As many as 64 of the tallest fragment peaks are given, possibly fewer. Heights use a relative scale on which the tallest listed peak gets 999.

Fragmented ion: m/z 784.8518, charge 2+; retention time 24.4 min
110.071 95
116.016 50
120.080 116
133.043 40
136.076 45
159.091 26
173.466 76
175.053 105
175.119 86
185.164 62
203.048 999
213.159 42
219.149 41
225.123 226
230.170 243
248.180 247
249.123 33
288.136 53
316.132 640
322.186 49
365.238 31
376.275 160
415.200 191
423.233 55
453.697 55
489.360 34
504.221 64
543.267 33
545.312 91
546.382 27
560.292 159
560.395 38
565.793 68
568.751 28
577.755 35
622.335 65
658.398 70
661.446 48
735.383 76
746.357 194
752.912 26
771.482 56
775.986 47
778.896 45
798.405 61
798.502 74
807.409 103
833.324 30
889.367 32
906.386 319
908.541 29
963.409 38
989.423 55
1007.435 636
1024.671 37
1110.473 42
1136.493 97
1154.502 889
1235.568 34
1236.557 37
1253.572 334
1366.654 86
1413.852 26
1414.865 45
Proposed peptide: (ac)-C(cam)IVFTC(cam)GEHTFR
P(correct): 0.99
Monoisotopic mass: 1567.6912 Da; Precursor mass error: -1.4 ppm; Backbone bonds with an ion: 10 of 11; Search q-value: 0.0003; Protein match: Rhodopsin family protein (CTHT_0058970, G0SD00); Location: 2-13; Neutral mass: 1567.689 Da
Explained peaks:
110.071 95 imm(H)
116.016 50 n/a
120.080 116 imm(F)
133.043 40 imm(C(cam))
136.076 45 n/a
159.091 26 n/a
173.466 76 n/a
175.053 105 a1
175.119 86 y1
185.164 62 internal-IV-CO
203.048 999 b1
213.159 42 internal-IV
219.149 41 n/a
225.123 226 n/a
230.170 243 n/a
248.180 247 n/a
249.123 33 internal-FT
288.136 53 a2
316.132 640 b2
322.186 49 y2
365.238 31 n/a
376.275 160 n/a
415.200 191 b3
423.233 55 y3
453.697 55 y7++
489.360 34 n/a
504.221 64 y8++
543.267 33 y4-NH3
545.312 91 n/a
546.382 27 n/a
560.292 159 y4
560.395 38 n/a
565.793 68 n/a
568.751 28 y9-H2O++
577.755 35 y9++
622.335 65 n/a
658.398 70 n/a
661.446 48 n/a
735.383 76 n/a
746.357 194 y6
752.912 26 n/a
771.482 56 n/a
775.986 47 n/a
778.896 45 n/a
798.405 61 n/a
798.502 74 n/a
807.409 103 n/a
833.324 30 n/a
889.367 32 y7-NH3
906.386 319 y7
908.541 29 n/a
963.409 38 n/a
989.423 55 y8-H2O
1007.435 636 y8
1024.671 37 n/a
1110.473 42 n/a
1136.493 97 y9-H2O
1154.502 889 y9
1235.568 34 y10-H2O
1236.557 37 n/a
1253.572 334 y10
1366.654 86 y11
1413.852 26 n/a
1414.865 45 n/a

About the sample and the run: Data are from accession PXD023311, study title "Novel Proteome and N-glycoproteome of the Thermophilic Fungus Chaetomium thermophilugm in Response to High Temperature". Origin (species): Thermochaetoides thermophila. Conditions of this sample: strain: CGMCC 3.17990; material: mycelium; medium: CCM medium; time: 3 days growth; temperature: 30, 50 and 55 °C mixed in one TMT set; fraction: 18. Digestion of the proteins employed trypsin. The measurements used Q Exactive Plus as the mass spectrometer and HCD for fragmentation.